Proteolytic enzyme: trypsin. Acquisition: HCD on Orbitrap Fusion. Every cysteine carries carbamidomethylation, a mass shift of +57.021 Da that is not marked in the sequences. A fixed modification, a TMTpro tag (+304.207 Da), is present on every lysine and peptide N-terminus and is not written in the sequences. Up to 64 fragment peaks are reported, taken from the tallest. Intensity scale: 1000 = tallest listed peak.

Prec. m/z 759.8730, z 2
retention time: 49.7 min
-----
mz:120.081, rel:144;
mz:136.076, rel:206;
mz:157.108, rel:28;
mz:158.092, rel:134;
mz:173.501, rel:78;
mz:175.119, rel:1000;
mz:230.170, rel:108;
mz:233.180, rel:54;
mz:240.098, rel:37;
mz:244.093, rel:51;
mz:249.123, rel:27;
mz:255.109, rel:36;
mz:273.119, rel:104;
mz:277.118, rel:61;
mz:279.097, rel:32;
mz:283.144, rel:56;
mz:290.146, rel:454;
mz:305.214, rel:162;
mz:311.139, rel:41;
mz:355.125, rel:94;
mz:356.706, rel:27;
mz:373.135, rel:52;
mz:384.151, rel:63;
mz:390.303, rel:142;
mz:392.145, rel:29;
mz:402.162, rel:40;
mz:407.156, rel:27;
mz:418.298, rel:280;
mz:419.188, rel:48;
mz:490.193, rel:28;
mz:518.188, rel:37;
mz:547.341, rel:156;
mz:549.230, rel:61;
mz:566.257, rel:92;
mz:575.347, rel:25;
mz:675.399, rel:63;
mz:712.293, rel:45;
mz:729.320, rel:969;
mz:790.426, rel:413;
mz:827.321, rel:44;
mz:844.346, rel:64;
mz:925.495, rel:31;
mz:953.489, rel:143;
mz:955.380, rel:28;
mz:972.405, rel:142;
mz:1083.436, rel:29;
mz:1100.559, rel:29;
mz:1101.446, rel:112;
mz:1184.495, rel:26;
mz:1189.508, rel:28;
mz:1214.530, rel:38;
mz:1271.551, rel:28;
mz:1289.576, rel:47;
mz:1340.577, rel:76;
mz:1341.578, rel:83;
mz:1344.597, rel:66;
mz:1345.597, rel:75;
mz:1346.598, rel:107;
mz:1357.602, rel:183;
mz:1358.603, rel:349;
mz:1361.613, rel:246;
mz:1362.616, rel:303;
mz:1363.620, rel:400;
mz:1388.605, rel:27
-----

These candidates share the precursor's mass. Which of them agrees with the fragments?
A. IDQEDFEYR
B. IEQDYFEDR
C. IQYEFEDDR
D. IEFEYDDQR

B

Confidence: 0.99
Peak identities:
175.12: y1 +R
290.15: y2 +D
419.19: y3 +E
566.26: y4 +F
729.32: y5 +Y
844.35: y6 +D
972.41: y7 +Q
1101.45: y8 +E
418.30: b1 +I
547.34: b2 +E
675.40: b3 +Q
790.43: b4 +D
953.49: b5 +Y
1100.56: b6 +F
157.11: y1-H2O
158.09: y1-NH3
273.12: y2-NH3
402.16: y3-NH3
549.23: y4-NH3
712.29: y5-NH3
827.32: y6-NH3
955.38: y7-NH3
1083.44: y8-H2O
390.30: a1
925.50: a5
244.09: internal QD
249.12: internal FE-CO
277.12: internal FE
279.10: internal DY
283.14: internal YF-CO
311.14: internal YF
355.13: internal EQD-H2O
373.14: internal EQD
392.15: internal FED
407.16: internal QDY
120.08: Imm-F
136.08: Imm-Y
305.21: whole tag